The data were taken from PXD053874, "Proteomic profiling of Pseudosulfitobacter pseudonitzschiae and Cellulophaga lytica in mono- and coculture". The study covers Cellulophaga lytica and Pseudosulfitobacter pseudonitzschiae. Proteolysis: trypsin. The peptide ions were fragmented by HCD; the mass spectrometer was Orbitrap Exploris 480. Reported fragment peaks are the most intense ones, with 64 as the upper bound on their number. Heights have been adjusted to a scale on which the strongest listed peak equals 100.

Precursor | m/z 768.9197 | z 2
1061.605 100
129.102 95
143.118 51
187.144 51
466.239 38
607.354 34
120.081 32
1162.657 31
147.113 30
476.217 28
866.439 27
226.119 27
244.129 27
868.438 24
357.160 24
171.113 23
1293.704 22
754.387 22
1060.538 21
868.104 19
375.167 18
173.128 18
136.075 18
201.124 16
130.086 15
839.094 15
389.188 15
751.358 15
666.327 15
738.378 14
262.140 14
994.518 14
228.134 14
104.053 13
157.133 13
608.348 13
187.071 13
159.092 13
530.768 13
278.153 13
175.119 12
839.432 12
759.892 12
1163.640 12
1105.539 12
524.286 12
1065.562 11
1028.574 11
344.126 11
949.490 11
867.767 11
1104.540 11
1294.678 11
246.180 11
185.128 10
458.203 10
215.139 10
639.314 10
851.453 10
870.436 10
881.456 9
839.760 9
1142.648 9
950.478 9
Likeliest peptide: DKMTPLIVDFVMK
Estimated probability: 0.90
Next best: none close
Backbone bonds with an ion: 9 of 12
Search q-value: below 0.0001
Species: Cellulophaga lytica
Residues whose order the peaks leave open: D1-K2, P5-L6, F10-V11
Ions assigned:
1061.605 100 "y9"
129.102 95 "y1-H2O"
143.118 51 "unknown"
187.144 51 "unknown"
466.239 38 "unknown"
607.354 34 "unknown"
120.081 32 "immonium F"
1162.657 31 "y10"
147.113 30 "y1"
476.217 28 "b4"
866.439 27 "unknown"
226.119 27 "b2-H2O"
244.129 27 "b2"
868.438 24 "unknown"
357.160 24 "b3-H2O"
171.113 23 "unknown"
1293.704 22 "y11"
754.387 22 "unknown"
1060.538 21 "unknown"
868.104 19 "unknown"
375.167 18 "b3"
173.128 18 "unknown"
136.075 18 "unknown"
201.124 16 "unknown"
130.086 15 "y1-NH3"
839.094 15 "unknown"
389.188 15 "unknown"
751.358 15 "unknown"
666.327 15 "unknown"
738.378 14 "y6"
262.140 14 "unknown"
994.518 14 "unknown"
228.134 14 "unknown"
104.053 13 "immonium M"
157.133 13 "unknown"
608.348 13 "unknown"
187.071 13 "unknown"
159.092 13 "unknown"
530.768 13 "unknown"
278.153 13 "y2"
175.119 12 "unknown"
839.432 12 "unknown"
759.892 12 "precursor-H2O(2+)"
1163.640 12 "unknown"
1105.539 12 "unknown"
524.286 12 "y4"
1065.562 11 "unknown"
1028.574 11 "unknown"
344.126 11 "unknown"
949.490 11 "unknown"
867.767 11 "unknown"
1104.540 11 "unknown"
1294.678 11 "unknown"
246.180 11 "unknown"
185.128 10 "unknown"
458.203 10 "b4-H2O"
215.139 10 "unknown"
639.314 10 "y5"
851.453 10 "y7"
870.436 10 "unknown"
881.456 9 "unknown"
839.760 9 "unknown"
1142.648 9 "unknown"
950.478 9 "unknown"